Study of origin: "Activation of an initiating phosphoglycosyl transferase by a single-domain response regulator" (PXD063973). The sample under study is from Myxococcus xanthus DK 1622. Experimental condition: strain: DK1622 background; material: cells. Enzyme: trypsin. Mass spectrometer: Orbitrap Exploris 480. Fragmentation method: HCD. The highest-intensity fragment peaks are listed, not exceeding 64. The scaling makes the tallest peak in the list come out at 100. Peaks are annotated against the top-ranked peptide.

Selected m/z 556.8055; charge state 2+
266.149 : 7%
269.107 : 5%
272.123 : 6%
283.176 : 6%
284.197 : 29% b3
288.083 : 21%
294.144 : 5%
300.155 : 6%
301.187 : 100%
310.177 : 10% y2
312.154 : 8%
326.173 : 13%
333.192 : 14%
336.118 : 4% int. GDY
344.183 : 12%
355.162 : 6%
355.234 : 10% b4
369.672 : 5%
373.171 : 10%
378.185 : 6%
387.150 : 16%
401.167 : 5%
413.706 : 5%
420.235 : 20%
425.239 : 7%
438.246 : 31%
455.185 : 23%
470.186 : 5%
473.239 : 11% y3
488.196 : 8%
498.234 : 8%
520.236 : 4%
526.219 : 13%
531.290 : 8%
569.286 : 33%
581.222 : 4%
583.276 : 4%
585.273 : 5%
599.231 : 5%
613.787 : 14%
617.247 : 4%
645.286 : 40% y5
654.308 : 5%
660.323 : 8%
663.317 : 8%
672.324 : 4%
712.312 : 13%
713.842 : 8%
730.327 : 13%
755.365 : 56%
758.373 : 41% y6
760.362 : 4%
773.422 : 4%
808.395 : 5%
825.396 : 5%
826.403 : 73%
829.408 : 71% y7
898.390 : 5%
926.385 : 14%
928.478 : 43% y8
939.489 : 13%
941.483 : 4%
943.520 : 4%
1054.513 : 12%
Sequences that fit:
* ALVALGDYYK (confident)
Modified residues: none
Formula: C53H81N11O15
Calculated mass: 1111.5914 Da
Error: +4.6 ppm
Bonds covered: 6 of 9
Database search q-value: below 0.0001
Protein: TPR domain protein (MXAN_1948, Q1DAY7)
Residues: 830-839
Organism: Myxococcus xanthus
Residues whose order the peaks leave open: A1-L2, G6-D7, Y9-K10
Further peaks fit a co-eluting peptide: IETVGDDIAWMHPGK, 3+, precursor 556.94. Ions: 301.187 (y3), 344.183 (b3), 438.246 (y4), 569.286 (y5), 730.327 (b7), 755.365 (y6), 826.403 (y7), 939.489 (y8), 1054.513 (y9)